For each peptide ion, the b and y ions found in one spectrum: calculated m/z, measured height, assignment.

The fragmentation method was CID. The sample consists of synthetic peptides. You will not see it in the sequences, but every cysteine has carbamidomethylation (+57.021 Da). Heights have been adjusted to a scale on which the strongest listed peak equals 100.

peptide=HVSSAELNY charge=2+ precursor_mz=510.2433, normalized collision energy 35
```
182.081:49 = y1
237.135:2 = b2
296.124:39 = y2
306.143:3 = b6++
324.167:1 = b3
362.685:58 = b7++
409.208:19 = y3
411.199:16 = b4
419.706:51 = b8++
482.236:13 = b5
538.251:4 = y4
609.288:1 = y5
611.278:88 = b6
696.320:1 = y6
724.362:67 = b7
838.405:100 = b8
```

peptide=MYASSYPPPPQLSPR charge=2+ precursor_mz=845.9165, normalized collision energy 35
```
359.204:1 = y3
397.730:1 = y7++
494.782:10 = y9++
540.212:2 = b5
576.314:2 = y10++
697.399:1 = y6
698.865:1 = y13++
703.276:22 = b6
794.452:2 = y7
800.328:2 = b7
891.505:8 = y8
988.557:100 = y9
1151.621:5 = y10
1238.653:1 = y11
1332.629:3 = b12
1419.661:2 = b13
```

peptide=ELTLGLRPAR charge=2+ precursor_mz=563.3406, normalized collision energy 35
```
175.119:10 = y1
243.134:5 = b2
306.701:2 = y5++
335.211:5 = y6++
343.209:30 = y3
344.182:10 = b3
392.240:10 = b7++
440.766:3 = b8++
442.277:14 = y8++
457.266:3 = b4
499.310:100 = y4
514.287:6 = b5
612.394:4 = y5
627.371:4 = b6
669.415:10 = y6
782.500:4 = y7
783.472:24 = b7
883.547:5 = y8
951.562:24 = b9
996.631:1 = y9
```

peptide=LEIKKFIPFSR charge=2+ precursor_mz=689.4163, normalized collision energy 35
```
243.134:17 = b2
262.151:3 = y2
356.218:8 = b3
409.219:2 = y3
436.784:1 = b7++
447.763:7 = y7++
484.313:5 = b4
485.310:1 = b8++
506.272:53 = y4
511.811:27 = y8++
568.353:65 = y9++
602.360:3 = b10++
612.408:13 = b5
619.356:30 = y5
632.874:6 = y10++
759.476:10 = b6
766.425:97 = y6
872.560:26 = b7
894.520:100 = y7
1022.615:16 = y8
1116.682:1 = b9
1135.699:4 = y9
1203.714:4 = b10
```

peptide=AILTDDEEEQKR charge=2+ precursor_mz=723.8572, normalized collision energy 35
```
298.213:3 = b3
303.214:3 = y2
399.260:3 = b4
431.272:7 = y3
467.217:6 = y7++
514.287:3 = b5
524.731:6 = y8++
560.315:9 = y4
575.255:40 = y9++
629.314:4 = b6
631.797:100 = y10++
688.339:9 = y11++
689.358:10 = y5
758.357:2 = b7
818.400:19 = y6
887.399:2 = b8
933.427:20 = y7
1016.442:2 = b9
1048.454:23 = y8
1144.500:1 = b10
1149.502:28 = y9
1262.586:12 = y10
1272.595:2 = b11
```

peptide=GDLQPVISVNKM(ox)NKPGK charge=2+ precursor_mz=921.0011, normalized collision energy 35
```
301.187:17 = y3
429.282:3 = y4
610.320:10 = b6
616.345:3 = y11++
690.360:7 = y6
706.864:13 = b13++
714.406:100 = y13++
723.404:20 = b7
770.911:17 = b14++
778.435:3 = y14++
818.455:13 = y7
819.438:7 = b15++
834.977:100 = y15++
847.948:7 = b16++
892.490:3 = y16++
909.504:3 = b9
932.498:13 = y8
1031.567:10 = y9
1118.599:43 = y10
1231.683:17 = y11
1412.720:3 = b13
1427.804:37 = y13
1540.815:30 = b14
```

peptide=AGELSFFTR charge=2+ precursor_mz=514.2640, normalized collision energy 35
```
175.119:3 = y1
258.108:20 = b3
276.167:13 = y2
371.193:28 = b4
423.235:33 = y3
450.235:10 = y7++
458.225:18 = b5
478.745:5 = y8++
570.303:52 = y4
605.293:9 = b6
657.336:100 = y5
752.361:8 = b7
770.420:37 = y6
853.409:4 = b8
899.462:3 = y7
956.484:1 = y8
```

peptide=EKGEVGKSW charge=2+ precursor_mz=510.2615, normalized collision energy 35
```
205.097:18 = y1
222.608:18 = b4++
292.129:45 = y2
408.217:18 = b8++
444.209:18 = b4
445.740:45 = y8++
477.246:73 = y4
576.314:45 = y5
728.394:27 = b7
762.378:100 = y7
815.426:9 = b8
```

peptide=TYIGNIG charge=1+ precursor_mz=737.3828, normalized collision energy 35
```
265.118:1 = b2
360.188:5 = y4
378.202:2 = b3
435.224:1 = b4
473.272:26 = y5
549.267:14 = b5
662.351:100 = b6
```

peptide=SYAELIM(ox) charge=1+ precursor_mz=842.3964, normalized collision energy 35
```
251.103:1 = b2
279.137:10 = y2
322.140:2 = b3
392.221:11 = y3
451.182:6 = b4
521.264:8 = y4
564.266:52 = b5
592.301:10 = y5
677.350:100 = b6
```